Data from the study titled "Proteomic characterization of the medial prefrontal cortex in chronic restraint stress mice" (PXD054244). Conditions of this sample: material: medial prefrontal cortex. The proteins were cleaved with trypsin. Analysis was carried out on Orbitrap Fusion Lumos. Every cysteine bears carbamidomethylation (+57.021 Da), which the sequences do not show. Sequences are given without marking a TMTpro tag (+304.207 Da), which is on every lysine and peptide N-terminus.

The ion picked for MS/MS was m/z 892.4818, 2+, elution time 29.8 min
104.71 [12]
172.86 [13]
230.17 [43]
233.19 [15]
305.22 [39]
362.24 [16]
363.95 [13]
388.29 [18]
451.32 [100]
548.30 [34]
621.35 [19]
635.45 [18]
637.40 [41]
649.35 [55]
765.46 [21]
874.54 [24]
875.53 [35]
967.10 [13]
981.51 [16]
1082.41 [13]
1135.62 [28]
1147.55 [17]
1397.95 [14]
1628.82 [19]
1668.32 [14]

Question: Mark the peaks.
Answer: 451.32 y(1), 649.35 b(4), 637.40 y(2), 305.22 intact tag, 548.30 b(3), 1135.62 y(7), 765.46 y(3), 621.35 a(4), 1147.55 b(9), 981.51 y(5), 362.24 b(1)

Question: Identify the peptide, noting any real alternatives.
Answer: GGETPGSEQWK
Posterior probability: 0.99